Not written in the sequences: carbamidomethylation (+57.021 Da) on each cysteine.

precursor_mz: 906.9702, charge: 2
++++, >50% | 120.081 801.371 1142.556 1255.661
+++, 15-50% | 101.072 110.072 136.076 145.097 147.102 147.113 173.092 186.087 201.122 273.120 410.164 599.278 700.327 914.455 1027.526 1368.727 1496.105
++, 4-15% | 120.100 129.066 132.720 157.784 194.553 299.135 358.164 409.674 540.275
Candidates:
#1 TASGQLLDLITTHEGEK 99%
Modifications: none | Calculated mass: 1811.9265 Da | Matched intensity: 70% | Backbone bonds with an ion: 10 of 16 | Order taken from the database: T1-A2, S3-Q5, H13-E16
Fragment annotation:
- imm Q, 101.072
- imm H, 110.072
- a_2, 145.097
- y_1, 147.113
- b_2, 173.092
- internal-GQ, 186.087
- internal-SGQ, 273.120
- b_4-H2O, 299.135
- b_6-H2O, 540.275
- y_5, 599.278
- y_6, 700.327
- y_7, 801.371
- y_8, 914.455
- y_9, 1027.526
- y_10, 1142.556
- y_11, 1255.661
- y_12, 1368.727

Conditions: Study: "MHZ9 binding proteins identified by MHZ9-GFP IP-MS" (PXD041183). Organism of origin: Oryza sativa. The sample: material: etiolated seedlings; treatment: ethylene; dose: 10 μL/L; time: 8 h ethylene, 2-day-old seedlings; extract: GFP-Trap immunoprecipitation. The digesting enzyme was trypsin. The measurements were made on Q Exactive.